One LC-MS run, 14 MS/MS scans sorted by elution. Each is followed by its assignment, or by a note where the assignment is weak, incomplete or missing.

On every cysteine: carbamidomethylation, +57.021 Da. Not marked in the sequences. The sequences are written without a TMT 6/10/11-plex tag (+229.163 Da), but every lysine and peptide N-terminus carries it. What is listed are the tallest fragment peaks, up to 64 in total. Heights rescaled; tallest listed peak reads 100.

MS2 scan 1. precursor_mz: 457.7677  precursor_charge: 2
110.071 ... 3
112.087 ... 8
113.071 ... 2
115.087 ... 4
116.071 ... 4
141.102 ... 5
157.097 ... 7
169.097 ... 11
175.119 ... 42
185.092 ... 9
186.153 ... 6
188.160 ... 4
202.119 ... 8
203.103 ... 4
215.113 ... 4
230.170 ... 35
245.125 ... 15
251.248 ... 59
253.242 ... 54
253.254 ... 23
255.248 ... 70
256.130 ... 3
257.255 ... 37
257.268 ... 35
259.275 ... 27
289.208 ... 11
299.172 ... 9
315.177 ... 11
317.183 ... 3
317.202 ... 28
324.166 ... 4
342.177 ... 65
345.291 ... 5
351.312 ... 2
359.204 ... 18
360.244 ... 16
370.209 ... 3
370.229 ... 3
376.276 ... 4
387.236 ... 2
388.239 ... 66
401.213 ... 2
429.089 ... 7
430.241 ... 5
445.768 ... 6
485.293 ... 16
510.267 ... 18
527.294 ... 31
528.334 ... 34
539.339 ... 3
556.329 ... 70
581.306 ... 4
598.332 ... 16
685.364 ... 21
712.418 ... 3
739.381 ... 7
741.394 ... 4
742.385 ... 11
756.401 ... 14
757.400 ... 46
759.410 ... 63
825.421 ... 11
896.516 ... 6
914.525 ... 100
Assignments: {"175.12": "y1 +R", "359.20": "y3 +PS", "430.24": "y4 +A", "527.29": "y5 +P", "598.33": "y6 +A", "317.20": "b1 +S", "388.24": "b2 +A", "485.29": "b3 +P", "556.33": "b4 +A", "245.13": "y2-NH3", "342.18": "y3-NH3", "510.27": "y5-NH3", "581.31": "y6-NH3", "370.23": "b2-H2O", "289.21": "a1", "360.24": "a2", "528.33": "a4", "914.53": "prec", "256.13": "internal-APS", "112.09": "imm. R-NH3", "230.17": "cleaved tag"}
Leading candidate: SAPAPSR 75%

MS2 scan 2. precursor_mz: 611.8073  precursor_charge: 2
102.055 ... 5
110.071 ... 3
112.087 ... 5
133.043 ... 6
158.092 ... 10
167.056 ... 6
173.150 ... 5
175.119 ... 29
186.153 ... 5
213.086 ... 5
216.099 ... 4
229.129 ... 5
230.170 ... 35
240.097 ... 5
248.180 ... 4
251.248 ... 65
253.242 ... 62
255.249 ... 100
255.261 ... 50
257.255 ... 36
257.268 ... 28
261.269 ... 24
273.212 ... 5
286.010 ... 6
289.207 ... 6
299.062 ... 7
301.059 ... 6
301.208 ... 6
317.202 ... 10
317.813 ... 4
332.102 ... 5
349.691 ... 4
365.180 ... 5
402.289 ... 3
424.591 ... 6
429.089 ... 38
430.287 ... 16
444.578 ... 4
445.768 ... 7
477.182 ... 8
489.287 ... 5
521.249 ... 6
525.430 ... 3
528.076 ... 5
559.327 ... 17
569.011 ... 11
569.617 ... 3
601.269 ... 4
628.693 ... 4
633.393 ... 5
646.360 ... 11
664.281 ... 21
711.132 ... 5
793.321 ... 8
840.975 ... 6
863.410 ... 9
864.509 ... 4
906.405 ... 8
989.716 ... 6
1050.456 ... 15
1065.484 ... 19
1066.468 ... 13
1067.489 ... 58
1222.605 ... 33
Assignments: {"175.12": "y1 +R", "664.28": "y6", "793.32": "y7 +E", "906.41": "y8 +L", "317.20": "b1 +S", "430.29": "b2 +L", "559.33": "b3 +E", "646.36": "b4 +S", "863.41": "b6 +CG", "158.09": "y1-NH3", "229.13": "y2-NH3", "289.21": "a1", "402.29": "a2", "1222.61": "prec", "102.06": "imm. E", "112.09": "imm. R-NH3", "133.04": "imm. C(cam)", "230.17": "cleaved tag"}
Leading candidate: SLESCGNAR 90%
Elemental formula: C45[13C]4H84N15[15N]O18S

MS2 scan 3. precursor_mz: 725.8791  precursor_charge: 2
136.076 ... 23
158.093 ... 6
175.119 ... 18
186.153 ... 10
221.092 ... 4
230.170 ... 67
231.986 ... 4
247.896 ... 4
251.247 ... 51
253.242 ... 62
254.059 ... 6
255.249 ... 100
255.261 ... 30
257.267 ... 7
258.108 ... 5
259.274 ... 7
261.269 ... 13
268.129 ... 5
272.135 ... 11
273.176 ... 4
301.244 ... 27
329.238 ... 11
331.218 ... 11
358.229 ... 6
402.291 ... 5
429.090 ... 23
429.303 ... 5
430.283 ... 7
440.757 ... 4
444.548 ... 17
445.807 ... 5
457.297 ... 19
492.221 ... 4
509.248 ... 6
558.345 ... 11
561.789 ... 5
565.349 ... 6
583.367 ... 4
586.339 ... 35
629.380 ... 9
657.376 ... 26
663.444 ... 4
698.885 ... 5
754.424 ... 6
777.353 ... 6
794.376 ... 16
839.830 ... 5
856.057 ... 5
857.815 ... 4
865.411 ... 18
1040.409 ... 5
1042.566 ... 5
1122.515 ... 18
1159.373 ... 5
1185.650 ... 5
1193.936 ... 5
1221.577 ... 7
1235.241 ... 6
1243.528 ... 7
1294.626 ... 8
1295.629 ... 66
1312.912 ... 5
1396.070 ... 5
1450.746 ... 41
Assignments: {"175.12": "y1 +R", "509.25": "y4 +GYN", "794.38": "y7 +PTS", "865.41": "y8 +A", "1122.52": "y10 +QE", "329.24": "b1 +V", "457.30": "b2 +Q", "586.34": "b3 +E", "657.38": "b4 +A", "754.42": "b5 +P", "158.09": "y1-NH3", "272.14": "y2-NH3", "492.22": "y4-NH3", "777.35": "y7-NH3", "301.24": "a1", "429.30": "a2", "558.35": "a3", "629.38": "a4", "1450.75": "prec", "136.08": "imm. Y", "230.17": "cleaved tag"}
Leading candidate: VQEAPTSGYNR 90%
Elemental formula: C59[13C]4H100N17[15N]O21
Protein: Transferrin receptor protein 1 (A0A3Q2D0U8)
Residues: 193-203
Taxon: Cyprinodon variegatus

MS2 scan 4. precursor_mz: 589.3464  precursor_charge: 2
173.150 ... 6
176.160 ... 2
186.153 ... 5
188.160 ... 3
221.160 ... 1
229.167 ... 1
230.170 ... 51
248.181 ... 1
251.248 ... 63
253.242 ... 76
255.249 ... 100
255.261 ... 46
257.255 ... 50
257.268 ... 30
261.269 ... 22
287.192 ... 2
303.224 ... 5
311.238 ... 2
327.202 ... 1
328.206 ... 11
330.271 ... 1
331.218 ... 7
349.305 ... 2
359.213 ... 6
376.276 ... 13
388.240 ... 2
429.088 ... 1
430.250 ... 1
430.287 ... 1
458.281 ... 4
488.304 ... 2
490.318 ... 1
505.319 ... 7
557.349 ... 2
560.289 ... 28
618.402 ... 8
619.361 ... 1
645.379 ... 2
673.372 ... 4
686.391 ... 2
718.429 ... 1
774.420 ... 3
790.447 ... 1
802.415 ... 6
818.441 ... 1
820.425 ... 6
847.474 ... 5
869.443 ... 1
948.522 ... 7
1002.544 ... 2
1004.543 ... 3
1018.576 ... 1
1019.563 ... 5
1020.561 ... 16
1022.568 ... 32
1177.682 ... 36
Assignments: {"376.28": "y1 +K", "505.32": "y2 +E", "618.40": "y3 +I", "790.45": "y5 +GD", "847.47": "y6 +G", "331.22": "b1 +T", "388.24": "b2 +G", "560.29": "b4 +GD", "673.37": "b5 +I", "802.42": "b6 +E", "303.22": "a1", "645.38": "a5", "774.42": "a6", "1177.68": "prec", "230.17": "cleaved tag"}
Leading candidate: TGGDIEK 50%

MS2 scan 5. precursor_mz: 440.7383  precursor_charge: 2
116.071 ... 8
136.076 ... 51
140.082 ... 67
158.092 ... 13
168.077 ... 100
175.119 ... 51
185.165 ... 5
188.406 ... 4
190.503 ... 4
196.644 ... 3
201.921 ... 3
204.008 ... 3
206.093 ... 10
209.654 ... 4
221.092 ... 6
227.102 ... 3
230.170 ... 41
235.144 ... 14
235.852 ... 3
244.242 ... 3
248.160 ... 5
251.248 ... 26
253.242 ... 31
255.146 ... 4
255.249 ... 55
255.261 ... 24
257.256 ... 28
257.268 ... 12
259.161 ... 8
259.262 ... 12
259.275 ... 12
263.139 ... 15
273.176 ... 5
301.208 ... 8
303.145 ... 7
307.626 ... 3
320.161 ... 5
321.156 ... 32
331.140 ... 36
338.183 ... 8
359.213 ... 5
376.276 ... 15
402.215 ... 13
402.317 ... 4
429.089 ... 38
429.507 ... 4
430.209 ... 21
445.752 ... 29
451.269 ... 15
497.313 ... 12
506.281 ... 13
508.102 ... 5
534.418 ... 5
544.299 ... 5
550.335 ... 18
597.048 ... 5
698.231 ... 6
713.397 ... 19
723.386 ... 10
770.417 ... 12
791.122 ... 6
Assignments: nothing assigned
Leading candidate: none found

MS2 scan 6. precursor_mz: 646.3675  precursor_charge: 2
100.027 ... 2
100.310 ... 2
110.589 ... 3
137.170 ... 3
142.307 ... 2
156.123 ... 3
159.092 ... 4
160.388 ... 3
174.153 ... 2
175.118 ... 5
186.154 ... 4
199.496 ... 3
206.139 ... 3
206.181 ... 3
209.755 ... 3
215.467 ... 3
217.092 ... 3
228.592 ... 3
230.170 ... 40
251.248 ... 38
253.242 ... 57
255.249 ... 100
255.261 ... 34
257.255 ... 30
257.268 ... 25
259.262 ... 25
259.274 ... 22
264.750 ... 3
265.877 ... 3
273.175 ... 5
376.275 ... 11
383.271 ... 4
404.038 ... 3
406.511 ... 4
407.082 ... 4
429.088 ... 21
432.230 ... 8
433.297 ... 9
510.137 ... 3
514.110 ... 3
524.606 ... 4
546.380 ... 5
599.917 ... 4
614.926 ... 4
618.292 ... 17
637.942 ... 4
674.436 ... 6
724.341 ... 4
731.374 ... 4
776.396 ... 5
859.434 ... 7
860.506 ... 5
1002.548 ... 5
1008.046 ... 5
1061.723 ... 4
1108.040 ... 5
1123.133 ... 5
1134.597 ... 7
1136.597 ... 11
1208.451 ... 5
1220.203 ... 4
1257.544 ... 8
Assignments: {"376.28": "y1 +K", "433.30": "y2 +G", "674.44": "y4 +LQ", "860.51": "y6 +AD", "432.23": "b2 +SD", "618.29": "b4 +AD", "731.37": "b5 +L", "859.43": "b6 +Q", "230.17": "cleaved tag"}
Leading candidate: SDADLQGK 65%

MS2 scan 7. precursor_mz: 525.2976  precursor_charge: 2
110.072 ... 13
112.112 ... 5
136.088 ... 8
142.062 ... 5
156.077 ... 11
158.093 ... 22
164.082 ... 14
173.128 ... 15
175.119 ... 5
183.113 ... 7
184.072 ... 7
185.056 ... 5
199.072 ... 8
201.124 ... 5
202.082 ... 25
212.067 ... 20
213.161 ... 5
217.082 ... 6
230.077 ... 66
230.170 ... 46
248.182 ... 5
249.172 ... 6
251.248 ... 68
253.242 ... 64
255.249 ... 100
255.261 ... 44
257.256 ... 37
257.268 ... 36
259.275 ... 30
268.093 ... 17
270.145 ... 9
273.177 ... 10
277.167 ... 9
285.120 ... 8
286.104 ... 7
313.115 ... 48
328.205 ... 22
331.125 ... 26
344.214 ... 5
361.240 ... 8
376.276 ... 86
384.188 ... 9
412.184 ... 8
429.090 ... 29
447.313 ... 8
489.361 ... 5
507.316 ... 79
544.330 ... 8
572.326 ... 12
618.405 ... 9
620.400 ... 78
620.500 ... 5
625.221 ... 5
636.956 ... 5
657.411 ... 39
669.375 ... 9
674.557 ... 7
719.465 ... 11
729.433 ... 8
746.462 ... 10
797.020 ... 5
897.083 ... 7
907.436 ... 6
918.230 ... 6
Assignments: nothing assigned
Leading candidate: not identified

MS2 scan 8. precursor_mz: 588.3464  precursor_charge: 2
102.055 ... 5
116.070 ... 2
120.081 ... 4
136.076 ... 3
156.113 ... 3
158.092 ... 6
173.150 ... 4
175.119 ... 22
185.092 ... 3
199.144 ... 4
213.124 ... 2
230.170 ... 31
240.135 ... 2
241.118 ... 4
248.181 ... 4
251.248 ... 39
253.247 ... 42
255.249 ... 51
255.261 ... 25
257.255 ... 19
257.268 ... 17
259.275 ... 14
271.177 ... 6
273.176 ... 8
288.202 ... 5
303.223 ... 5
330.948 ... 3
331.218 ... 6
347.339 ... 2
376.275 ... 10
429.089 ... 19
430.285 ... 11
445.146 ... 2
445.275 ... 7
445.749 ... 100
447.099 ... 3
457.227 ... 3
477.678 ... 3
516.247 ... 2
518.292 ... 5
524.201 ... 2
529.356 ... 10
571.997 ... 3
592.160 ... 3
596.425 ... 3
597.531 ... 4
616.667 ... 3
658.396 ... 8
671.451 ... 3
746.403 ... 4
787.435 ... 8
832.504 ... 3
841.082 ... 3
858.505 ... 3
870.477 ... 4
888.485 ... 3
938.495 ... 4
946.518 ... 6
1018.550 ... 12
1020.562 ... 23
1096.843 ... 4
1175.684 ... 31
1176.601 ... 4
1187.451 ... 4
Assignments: {"175.12": "y1 +R", "288.20": "y2 +L", "518.29": "y4 +ET", "746.40": "y6 +VE", "331.22": "b1 +T", "430.29": "b2 +V", "529.36": "b3 +V", "658.40": "b4 +E", "787.44": "b5 +E", "888.49": "b6 +T", "158.09": "y1-NH3", "271.18": "y2-NH3", "870.48": "b6-H2O", "303.22": "a1", "1175.68": "prec", "102.06": "imm. E", "230.17": "cleaved tag"}
Leading candidate: TVVEETLR 95%
Elemental formula: C48[13C]4H91N12[15N]O17
Protein: Plectin a (A0A3Q2EA17)
Residues: 1678-1685
Taxon: Cyprinodon variegatus

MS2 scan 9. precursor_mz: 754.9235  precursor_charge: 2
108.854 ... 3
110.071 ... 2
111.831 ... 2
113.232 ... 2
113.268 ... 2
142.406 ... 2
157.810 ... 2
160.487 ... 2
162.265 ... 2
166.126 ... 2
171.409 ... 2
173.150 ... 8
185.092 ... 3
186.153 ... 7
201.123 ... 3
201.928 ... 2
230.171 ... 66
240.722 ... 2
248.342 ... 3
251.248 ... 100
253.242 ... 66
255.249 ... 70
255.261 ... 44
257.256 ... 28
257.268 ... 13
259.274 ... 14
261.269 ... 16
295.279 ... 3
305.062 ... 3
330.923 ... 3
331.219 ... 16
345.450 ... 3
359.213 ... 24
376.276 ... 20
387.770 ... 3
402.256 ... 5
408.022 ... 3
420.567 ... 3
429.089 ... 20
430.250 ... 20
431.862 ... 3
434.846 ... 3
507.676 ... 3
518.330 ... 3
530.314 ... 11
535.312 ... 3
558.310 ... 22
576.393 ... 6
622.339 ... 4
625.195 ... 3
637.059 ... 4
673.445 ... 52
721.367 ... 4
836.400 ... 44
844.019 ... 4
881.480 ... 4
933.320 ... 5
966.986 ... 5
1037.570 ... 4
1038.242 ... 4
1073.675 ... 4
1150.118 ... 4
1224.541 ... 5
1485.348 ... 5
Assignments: {"376.28": "y1 +K", "576.39": "y3 +SL", "673.45": "y4 +P", "359.21": "b1 +E", "430.25": "b2 +A", "558.31": "b3 +Q", "721.37": "b4 +Y", "836.40": "b5 +D", "331.22": "a1", "402.26": "a2", "530.31": "a3", "230.17": "cleaved tag"}
Leading candidate: EAQYDPSLK 90%
Elemental formula: C62[13C]8H111N13[15N]2O21
Protein: Carbonic anhydrase (A0A3Q2EHU9)
Residues: 37-45
Taxon: Cyprinodon variegatus

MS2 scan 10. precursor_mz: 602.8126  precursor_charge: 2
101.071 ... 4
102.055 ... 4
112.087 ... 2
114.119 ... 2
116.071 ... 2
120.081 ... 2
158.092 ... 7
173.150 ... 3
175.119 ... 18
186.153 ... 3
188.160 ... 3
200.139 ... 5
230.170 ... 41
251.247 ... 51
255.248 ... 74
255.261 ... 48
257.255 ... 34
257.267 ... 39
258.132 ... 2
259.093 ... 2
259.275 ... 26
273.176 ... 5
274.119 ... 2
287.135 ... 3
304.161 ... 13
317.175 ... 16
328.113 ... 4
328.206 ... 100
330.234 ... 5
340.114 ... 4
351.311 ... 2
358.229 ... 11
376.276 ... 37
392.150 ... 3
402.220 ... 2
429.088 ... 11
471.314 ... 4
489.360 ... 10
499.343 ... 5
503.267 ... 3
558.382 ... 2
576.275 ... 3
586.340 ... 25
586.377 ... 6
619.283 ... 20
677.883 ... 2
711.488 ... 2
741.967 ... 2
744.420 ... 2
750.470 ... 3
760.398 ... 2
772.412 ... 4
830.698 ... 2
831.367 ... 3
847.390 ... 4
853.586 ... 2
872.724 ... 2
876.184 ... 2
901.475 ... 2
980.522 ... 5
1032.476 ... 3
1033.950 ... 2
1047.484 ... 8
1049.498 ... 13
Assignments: {"175.12": "y1 +R", "304.16": "y2 +E", "619.28": "y4 +WE", "847.39": "y6 +LD", "358.23": "b1 +Q", "471.31": "b2 +L", "586.34": "b3 +D", "772.41": "b4 +W", "158.09": "y1-NH3", "287.14": "y2-NH3", "330.23": "a1", "744.42": "a4", "101.07": "imm. Q", "102.06": "imm. E", "112.09": "imm. R-NH3", "230.17": "cleaved tag"}
Leading candidate: QLDWEER 75%

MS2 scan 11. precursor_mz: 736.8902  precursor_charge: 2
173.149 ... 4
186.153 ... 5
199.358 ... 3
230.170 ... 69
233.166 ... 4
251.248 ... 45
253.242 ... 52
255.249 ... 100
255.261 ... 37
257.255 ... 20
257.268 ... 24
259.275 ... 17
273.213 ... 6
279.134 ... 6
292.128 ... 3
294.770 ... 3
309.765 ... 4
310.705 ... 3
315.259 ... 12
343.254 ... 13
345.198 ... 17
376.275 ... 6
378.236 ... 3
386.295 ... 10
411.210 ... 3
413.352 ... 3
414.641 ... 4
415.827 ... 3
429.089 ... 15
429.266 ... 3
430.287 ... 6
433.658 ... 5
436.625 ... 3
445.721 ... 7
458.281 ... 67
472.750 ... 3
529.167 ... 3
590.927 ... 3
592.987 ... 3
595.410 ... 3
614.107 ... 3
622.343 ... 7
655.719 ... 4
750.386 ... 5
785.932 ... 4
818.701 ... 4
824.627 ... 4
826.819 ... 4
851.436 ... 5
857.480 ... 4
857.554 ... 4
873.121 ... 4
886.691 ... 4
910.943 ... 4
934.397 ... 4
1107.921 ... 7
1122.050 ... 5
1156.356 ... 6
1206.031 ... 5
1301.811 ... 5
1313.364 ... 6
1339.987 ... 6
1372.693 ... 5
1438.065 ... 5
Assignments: {"376.28": "y1 +K", "622.34": "y3 +MD", "345.20": "b1 +D", "458.28": "b2 +L", "750.39": "b4 +YE", "851.44": "b5 +T", "430.29": "a2", "230.17": "cleaved tag"}
Leading candidate: DLYETMDK 40%

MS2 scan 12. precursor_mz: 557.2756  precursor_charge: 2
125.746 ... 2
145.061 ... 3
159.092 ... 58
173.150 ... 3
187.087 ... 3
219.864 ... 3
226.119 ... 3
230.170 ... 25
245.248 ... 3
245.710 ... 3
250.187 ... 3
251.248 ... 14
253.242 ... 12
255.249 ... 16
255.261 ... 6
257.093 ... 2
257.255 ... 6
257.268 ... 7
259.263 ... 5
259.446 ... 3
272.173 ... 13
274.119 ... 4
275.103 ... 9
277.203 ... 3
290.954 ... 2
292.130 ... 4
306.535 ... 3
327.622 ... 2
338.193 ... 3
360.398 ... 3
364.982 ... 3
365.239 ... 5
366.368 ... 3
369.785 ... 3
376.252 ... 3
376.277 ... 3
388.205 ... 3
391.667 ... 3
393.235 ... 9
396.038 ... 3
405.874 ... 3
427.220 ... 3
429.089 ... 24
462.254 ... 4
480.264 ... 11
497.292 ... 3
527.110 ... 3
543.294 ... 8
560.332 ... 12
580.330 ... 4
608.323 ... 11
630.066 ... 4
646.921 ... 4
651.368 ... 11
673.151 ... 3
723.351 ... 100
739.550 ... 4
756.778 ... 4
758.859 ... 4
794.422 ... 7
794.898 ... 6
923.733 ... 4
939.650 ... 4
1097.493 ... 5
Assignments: nothing assigned
Leading candidate: not identified

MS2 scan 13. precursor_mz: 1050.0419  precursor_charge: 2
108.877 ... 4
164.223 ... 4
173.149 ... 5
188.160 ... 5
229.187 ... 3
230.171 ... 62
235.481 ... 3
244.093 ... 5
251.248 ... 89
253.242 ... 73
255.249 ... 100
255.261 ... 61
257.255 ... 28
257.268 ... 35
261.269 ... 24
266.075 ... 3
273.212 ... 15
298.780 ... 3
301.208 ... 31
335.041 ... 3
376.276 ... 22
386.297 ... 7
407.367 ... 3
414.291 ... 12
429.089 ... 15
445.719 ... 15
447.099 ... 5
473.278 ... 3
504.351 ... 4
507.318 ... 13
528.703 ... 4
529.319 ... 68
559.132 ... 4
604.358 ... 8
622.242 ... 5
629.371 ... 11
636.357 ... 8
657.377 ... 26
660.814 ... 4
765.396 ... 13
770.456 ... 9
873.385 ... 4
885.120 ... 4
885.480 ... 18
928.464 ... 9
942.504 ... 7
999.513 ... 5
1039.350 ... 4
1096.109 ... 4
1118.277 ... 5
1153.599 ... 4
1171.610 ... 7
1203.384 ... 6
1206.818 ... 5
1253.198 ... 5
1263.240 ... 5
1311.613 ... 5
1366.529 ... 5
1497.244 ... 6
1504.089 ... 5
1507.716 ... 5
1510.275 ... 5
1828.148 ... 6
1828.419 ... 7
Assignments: {"376.28": "y1 +K", "507.32": "y2 +M", "636.36": "y3 +E", "765.40": "y4 +E", "928.46": "y5 +Y", "301.21": "b1 +A", "414.29": "b2 +L", "529.32": "b3 +D", "657.38": "b4 +Q", "770.46": "b5 +L", "885.48": "b6 +D", "942.50": "b7 +G", "1171.61": "b9 +TQ", "1311.61": "y9-H2O", "1153.60": "b9-H2O", "273.21": "a1", "386.30": "a2", "230.17": "cleaved tag"}
Leading candidate: ALDQLDGTQYEEMK 99%
Elemental formula: C85[13C]8H149N19[15N]2O31S
Protein: Apolipoprotein A-Ib (A0A3Q2D4Y7)
Residues: 50-63
Taxon: Cyprinodon variegatus

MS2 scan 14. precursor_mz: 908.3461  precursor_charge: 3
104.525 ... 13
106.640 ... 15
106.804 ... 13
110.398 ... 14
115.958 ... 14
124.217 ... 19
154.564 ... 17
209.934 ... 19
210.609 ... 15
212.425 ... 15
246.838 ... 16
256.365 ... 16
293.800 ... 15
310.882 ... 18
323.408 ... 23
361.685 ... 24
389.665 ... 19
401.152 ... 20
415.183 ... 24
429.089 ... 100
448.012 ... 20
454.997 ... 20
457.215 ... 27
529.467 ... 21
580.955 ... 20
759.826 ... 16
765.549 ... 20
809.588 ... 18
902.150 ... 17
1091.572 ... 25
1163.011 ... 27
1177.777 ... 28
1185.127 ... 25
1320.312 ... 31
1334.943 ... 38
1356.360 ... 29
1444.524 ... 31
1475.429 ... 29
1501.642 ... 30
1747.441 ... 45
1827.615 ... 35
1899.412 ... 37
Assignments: nothing assigned
Leading candidate: no peptide assigned

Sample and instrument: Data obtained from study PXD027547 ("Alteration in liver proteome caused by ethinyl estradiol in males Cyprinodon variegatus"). Sample: Cyprinodon variegatus. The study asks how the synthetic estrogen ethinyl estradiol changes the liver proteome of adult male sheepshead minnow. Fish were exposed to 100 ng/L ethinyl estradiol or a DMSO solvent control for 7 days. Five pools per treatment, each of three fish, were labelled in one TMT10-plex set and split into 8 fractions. Conditions of this sample: run type: fraction series; material: liver; sex: male; TMT mix: 5 ethinyl estradiol 100 ng/L pools and 5 solvent control (DMSO) pools; time: 7 days exposure. Proteins were digested with trypsin. Spectra from LTQ Orbitrap Elite.